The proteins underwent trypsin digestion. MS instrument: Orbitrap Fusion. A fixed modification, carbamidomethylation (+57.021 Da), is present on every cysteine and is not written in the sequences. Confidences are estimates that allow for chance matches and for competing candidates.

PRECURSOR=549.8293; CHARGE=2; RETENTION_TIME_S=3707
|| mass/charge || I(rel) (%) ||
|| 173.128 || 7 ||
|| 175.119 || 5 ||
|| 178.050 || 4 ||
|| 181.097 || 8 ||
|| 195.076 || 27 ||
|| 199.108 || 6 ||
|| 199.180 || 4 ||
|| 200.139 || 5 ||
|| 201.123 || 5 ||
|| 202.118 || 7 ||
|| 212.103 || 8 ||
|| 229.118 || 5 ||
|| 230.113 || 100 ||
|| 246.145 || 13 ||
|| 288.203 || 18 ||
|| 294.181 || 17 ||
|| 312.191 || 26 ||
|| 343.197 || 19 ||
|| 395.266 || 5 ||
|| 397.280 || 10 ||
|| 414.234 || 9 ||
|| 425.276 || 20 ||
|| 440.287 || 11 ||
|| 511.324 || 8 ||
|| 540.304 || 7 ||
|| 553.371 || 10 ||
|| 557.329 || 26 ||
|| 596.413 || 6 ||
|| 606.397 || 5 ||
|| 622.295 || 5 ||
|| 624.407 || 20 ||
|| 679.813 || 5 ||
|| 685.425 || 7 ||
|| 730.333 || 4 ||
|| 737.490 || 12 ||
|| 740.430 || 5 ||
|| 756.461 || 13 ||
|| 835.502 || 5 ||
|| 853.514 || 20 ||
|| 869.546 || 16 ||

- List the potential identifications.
  1. TQIAKPTLIN (confident)

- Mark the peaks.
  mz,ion
246.15,y(2)
557.33,y(5)
685.43,y(6)
756.46,y(7)
869.55,y(8)
230.11,b(2)
343.20,b(3)
414.23,b(4)
740.43,b(7)
853.51,b(8)
229.12,y(2)-NH3
540.30,y(5)-NH3
212.10,b(2)-H2O
835.50,b(8)-H2O
202.12,a(2)
181.10,internal-PT-H2O
199.11,internal-PT
200.14,internal-AK
294.18,internal-PTL-H2O
312.19,internal-PTL
425.28,internal-PTLI
440.29,internal-KPTL

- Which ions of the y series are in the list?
  y2, y5, y6, y7 and y8.